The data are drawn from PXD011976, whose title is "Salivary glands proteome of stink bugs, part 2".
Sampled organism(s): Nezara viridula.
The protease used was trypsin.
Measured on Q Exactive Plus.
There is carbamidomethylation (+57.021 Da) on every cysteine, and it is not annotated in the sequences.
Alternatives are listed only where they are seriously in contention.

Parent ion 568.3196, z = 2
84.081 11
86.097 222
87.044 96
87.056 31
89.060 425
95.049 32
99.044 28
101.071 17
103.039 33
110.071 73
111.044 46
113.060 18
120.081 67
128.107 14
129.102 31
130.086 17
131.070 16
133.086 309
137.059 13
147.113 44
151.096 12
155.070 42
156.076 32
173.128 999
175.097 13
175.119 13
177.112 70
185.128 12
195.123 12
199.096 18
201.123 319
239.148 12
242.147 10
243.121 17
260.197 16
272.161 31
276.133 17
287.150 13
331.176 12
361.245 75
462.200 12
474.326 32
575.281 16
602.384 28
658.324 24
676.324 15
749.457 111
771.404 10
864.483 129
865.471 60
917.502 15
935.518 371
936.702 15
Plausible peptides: {"SLADFQLTLK": 0.99}
Molecular formula: C52H86N12O16; Mass error: -3.4 ppm; Intensity explained: 62%; Source protein: PCI domain-containing protein (NEZAVI_LOCUS12816, A0A9P0MVV3); Taxon: Nezara viridula
Fragment assignments:
84.081 11 K-NH3 immonium
86.097 222 L/I immonium
87.044 96 unassigned
87.056 31 unassigned
89.060 425 unassigned
95.049 32 unassigned
99.044 28 unassigned
101.071 17 Q immonium
103.039 33 unassigned
110.071 73 unassigned
111.044 46 unassigned
113.060 18 unassigned
120.081 67 F immonium
128.107 14 unassigned
129.102 31 y1-H2O
130.086 17 y1-NH3
131.070 16 unassigned
133.086 309 unassigned
137.059 13 unassigned
147.113 44 y1
151.096 12 unassigned
155.070 42 unassigned
156.076 32 unassigned
173.128 999 a2
175.097 13 unassigned
175.119 13 unassigned
177.112 70 unassigned
185.128 12 internal-LA
195.123 12 unassigned
199.096 18 unassigned
201.123 319 b2
239.148 12 unassigned
242.147 10 unassigned
243.121 17 unassigned
260.197 16 y2
272.161 31 b3
276.133 17 internal-FQ
287.150 13 unassigned
331.176 12 unassigned
361.245 75 y3
462.200 12 internal-ADFQ
474.326 32 y4
575.281 16 unassigned
602.384 28 y5
658.324 24 unassigned
676.324 15 unassigned
749.457 111 y6
771.404 10 unassigned
864.483 129 y7
865.471 60 unassigned
917.502 15 y8-H2O
935.518 371 y8
936.702 15 unassigned